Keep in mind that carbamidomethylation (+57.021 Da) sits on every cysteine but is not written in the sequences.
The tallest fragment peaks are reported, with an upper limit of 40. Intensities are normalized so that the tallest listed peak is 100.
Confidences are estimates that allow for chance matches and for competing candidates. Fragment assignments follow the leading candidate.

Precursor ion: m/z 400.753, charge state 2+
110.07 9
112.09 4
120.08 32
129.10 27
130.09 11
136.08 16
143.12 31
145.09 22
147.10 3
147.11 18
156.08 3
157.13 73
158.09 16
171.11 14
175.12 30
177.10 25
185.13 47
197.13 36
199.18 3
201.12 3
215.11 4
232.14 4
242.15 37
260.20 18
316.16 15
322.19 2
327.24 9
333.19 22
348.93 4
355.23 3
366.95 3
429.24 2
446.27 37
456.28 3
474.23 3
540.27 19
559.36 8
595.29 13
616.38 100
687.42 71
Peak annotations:
112.09 imm. R-NH3
143.12 int(GL-CO)
157.13 a2+
158.09 y1-NH3+
171.11 int(GL)
175.12 y1+
185.13 b2+
215.11 y2-NH3+
232.14 y2+
242.15 b3+
316.16 y3-NH3+
327.24 a4+
333.19 y3+
355.23 b4+
446.27 y4+
559.36 y5+
616.38 y6+
687.42 y7+
ID: IAGLITGR - almost certain, 99%
Modified residues: none; Explained intensity: 65%; Cleavage: one end was not made by the enzyme

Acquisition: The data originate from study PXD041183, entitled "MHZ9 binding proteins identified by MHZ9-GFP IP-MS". Taxon: Oryza sativa. Seedlings treated with ethylene, proteins extracted in NP-40 IP buffer, GFP-Trap bead immunoprecipitation, elution in SDS loading buffer; LC-MS/MS on a Q Exactive. The sample: material: etiolated seedlings; treatment: ethylene; dose: 10 μL/L; time: 8 h ethylene, 2-day-old seedlings; extract: GFP-Trap immunoprecipitation. Enzyme: trypsin. Mass spectrometer: Q Exactive.